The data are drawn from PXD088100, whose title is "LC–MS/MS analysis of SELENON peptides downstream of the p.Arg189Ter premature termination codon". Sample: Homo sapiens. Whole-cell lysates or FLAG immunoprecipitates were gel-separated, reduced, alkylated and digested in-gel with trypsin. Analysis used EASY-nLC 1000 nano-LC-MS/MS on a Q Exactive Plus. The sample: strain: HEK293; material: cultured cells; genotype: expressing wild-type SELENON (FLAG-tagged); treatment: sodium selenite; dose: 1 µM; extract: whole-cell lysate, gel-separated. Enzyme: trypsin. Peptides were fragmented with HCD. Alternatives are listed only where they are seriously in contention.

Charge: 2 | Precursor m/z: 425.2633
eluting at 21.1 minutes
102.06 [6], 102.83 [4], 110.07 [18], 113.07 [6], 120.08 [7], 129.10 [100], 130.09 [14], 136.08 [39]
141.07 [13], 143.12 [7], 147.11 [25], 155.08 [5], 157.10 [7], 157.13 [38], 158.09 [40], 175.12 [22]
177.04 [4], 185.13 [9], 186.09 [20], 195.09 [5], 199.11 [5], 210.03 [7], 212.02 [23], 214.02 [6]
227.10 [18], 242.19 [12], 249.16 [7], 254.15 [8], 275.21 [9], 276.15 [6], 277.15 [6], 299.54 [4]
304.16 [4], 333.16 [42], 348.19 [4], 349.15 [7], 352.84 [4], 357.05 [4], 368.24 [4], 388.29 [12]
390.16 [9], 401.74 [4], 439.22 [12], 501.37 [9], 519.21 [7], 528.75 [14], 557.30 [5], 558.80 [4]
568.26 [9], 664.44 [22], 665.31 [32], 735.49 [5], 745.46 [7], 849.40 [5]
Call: NAYILKK, firm, 99%
Modified residues: none
Molecular formula: C40H68N10O10
Calculated mass: 848.5120 Da
Bond coverage: 6 of 6
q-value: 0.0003
From protein: WD repeat-containing protein 46 (WDR46, O15213)
Residues: 60-66
Species: Homo sapiens
Order not fixed by the main ion series: none
Annotated peaks: 129.10: y1-H2O+; 158.09: a2+; 136.08: imm Y; 147.11: y1+; 664.44: y5+; 186.09: b2+; 130.09: y1-NH3+; 388.29: y3+; 501.37: y4+; 275.21: y2+; 349.15: b3+; 735.49: y6+; 557.30: b5-H2O+; 368.24: y6++; 348.19: int(AYI)